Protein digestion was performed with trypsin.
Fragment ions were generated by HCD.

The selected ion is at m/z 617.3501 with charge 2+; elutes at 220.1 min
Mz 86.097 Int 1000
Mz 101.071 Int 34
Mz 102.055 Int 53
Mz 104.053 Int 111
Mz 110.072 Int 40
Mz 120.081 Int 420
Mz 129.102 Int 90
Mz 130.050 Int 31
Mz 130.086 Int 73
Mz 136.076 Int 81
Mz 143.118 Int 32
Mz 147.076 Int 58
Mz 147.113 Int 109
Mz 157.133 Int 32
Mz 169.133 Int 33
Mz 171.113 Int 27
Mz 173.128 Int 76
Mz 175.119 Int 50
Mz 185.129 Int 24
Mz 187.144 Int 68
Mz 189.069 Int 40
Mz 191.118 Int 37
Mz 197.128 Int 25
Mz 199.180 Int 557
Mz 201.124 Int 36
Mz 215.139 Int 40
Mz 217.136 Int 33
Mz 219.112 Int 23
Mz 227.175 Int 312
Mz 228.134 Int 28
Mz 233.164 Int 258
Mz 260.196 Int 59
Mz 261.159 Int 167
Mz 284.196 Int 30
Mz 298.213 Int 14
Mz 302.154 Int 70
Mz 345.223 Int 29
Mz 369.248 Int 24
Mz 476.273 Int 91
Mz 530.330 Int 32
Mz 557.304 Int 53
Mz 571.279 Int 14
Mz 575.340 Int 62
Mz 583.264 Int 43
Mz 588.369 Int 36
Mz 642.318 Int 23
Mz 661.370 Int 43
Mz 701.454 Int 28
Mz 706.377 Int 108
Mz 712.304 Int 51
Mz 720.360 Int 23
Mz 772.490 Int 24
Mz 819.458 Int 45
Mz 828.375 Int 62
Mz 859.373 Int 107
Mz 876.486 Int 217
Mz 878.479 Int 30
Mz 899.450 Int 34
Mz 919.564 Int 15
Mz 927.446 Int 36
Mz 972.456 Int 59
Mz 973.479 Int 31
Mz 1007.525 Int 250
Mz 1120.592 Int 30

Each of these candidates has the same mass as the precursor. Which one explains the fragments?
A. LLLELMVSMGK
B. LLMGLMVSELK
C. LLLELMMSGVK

(B)

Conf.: 0.99
Peak annotations:
y1 147.113
y2 260.196
y4 476.273
y5 575.340
y6 706.377
y7 819.458
y8 876.486
y9 1007.525
b2 227.175
y1-H2O 129.102
y1-NH3 130.086
a2 199.180
int GL-CO 143.118
int GL 171.113
int MG 189.069
int LMG 302.154
Imm-L/I 86.097
Imm-E 102.055
Imm-M 104.053